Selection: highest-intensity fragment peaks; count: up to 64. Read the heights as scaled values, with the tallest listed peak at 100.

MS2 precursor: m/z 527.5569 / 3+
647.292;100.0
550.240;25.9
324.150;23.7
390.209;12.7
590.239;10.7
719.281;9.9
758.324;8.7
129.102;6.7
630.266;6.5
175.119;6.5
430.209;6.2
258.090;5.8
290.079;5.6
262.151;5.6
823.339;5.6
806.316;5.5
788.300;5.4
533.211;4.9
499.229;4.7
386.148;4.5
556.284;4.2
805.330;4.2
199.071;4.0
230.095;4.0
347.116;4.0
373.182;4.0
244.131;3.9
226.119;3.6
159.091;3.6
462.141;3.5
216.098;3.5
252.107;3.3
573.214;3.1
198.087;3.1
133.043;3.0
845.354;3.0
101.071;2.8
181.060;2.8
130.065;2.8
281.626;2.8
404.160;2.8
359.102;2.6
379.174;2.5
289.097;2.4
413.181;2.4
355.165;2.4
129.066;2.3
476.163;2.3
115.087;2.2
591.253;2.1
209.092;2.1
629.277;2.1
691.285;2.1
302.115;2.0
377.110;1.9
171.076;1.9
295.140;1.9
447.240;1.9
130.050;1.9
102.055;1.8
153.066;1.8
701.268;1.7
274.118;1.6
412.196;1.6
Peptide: KDWC[Carbamidomethyl]ESQPC[Carbamidomethyl]QSR (0.99)
Modifications: carbamidomethylation on C4 and carbamidomethylation on C9 | Molecular formula: C63H97N21O23S2 | Precursor mass error: -1.2 ppm | Matched intensity: 83% | Backbone bonds with an ion: 10 of 11 | Measured neutral mass: 1579.649 Da | Residues the ladder does not order: K1-D2
Marked peaks:
175.12	y1
262.15	y2
390.21	y3
550.24	y4
647.29	y5
324.15	y5++
244.13	b2
430.21	b3
590.24	b4
719.28	b5
806.32	b6
373.18	y3-NH3
533.21	y4-NH3
629.28	y5-H2O
630.27	y5-NH3
758.32	y6-NH3
379.17	y6-H2O++
845.35	y7-NH3
226.12	b2-H2O
412.20	b3-H2O
413.18	b3-NH3
573.21	b4-NH3
701.27	b5-H2O
788.30	b6-H2O
691.29	a5
198.09	SQ-H2O internal
216.10	SQ internal
230.10	PC[Carbamidomethyl]-CO internal
258.09	PC[Carbamidomethyl] internal
274.12	DW-CO internal
289.10	C[Carbamidomethyl]Q internal
290.08	C[Carbamidomethyl]E internal
302.12	DW internal
347.12	WC[Carbamidomethyl] internal
359.10	C[Carbamidomethyl]ES-H2O internal
377.11	C[Carbamidomethyl]ES internal
386.15	QPC[Carbamidomethyl] internal
462.14	DWC[Carbamidomethyl] internal
476.16	WC[Carbamidomethyl]E internal
101.07	imm(Q)
102.06	imm(E)
133.04	imm(C(cam))
159.09	imm(W)

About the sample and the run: Sample conditions: run type: standard. Peptide fragmentation: HCD. No biological sample was used; the peptides were synthesised.